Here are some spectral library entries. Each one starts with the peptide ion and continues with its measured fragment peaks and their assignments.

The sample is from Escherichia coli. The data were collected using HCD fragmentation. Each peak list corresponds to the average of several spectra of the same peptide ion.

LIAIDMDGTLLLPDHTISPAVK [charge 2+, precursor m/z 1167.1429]
• 169.097, 6 <internal-PA>
• 187.145, 9
• 199.181, 26 <a2+>
• 227.176, 38 <b2+>
• 229.156, 22 <y2-NH3+>
• 246.182, 8 <y2+>
• 268.166, 7 <internal-PAV>
• 298.213, 50 <b3+>
• 300.156, 12 <internal-AID>
• 383.302, 7
• 413.240, 6 <internal-IAID>
• 414.272, 28 <y4+>
• 501.305, 20 <y5+>
• 526.325, 8 <b5+>
• 544.282, 10
• 600.372, 22
• 614.388, 7 <y6+>
• 633.293, 8
• 643.327, 16
• 672.414, 12
• 715.437, 8 <y7+>
• 728.333, 6
• 772.389, 8 <b7+>
• 799.368, 11
• 841.415, 7
• 852.495, 29 <y8+>
• 912.451, 17 <b9-H2O+>
• 918.468, 10
• 931.462, 8
• 1025.536, 13 <b10-H2O+>
• 1046.562, 9 <y10-H2O+>
• 1064.575, 100 <y10+>
• 1156.626, 7 <b11+>
• 1177.660, 40 <y11+>
• 1290.746, 29 <y12+>
• 1372.747, 17
• 1403.829, 16 <y13+>
• 1561.898, 19 <y15+>
• 1676.916, 14 <y16+>
• 1807.959, 8 <y17+>
• 1922.998, 14 <y18+>
Certainty: high, 99%

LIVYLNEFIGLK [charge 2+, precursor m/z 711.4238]
• 101.072, 7
• 102.056, 8 <Imm-E>
• 110.072, 8
• 116.071, 20
• 120.081, 25 <Imm-F>
• 129.103, 11 <y1-H2O+>
• 136.076, 29 <Imm-Y>
• 147.077, 7
• 147.113, 12 <y1+>
• 155.082, 7
• 166.087, 9
• 169.134, 13
• 175.119, 8
• 183.150, 23
• 185.165, 10
• 197.129, 15
• 199.181, 100 <a2+>
• 201.124, 7
• 211.145, 22
• 212.104, 10
• 213.160, 8
• 215.139, 19
• 217.135, 9
• 226.119, 12
• 227.103, 14
• 227.176, 85 <b2+>
• 228.135, 7
• 229.155, 54
• 230.114, 20
• 235.144, 20
• 244.130, 30
• 251.151, 9
• 263.139, 59
• 284.125, 8
• 286.177, 13
• 296.198, 7
• 301.155, 41
• 317.221, 17 <y3+>
• 326.172, 11
• 326.208, 11
• 326.245, 15 <b3+>
• 329.150, 48
• 337.224, 7
• 342.182, 8
• 344.184, 6
• 357.177, 7 <internal-LNE>
• 383.230, 95
• 391.159, 7 <internal-NEF>
• 430.303, 12 <y4+>
• 455.271, 9
• 483.224, 27
• 577.373, 11 <y5+>
• 583.325, 20
• 584.336, 8
• 698.390, 19
• 699.381, 9
• 706.416, 7 <y6+>
• 707.412, 8
• 820.459, 27 <y7+>
• 834.484, 13
• 933.542, 31 <y8+>
• 1096.606, 37 <y9+>
• 1159.652, 10
• 1195.675, 33 <y10+>
Certainty: high, 99%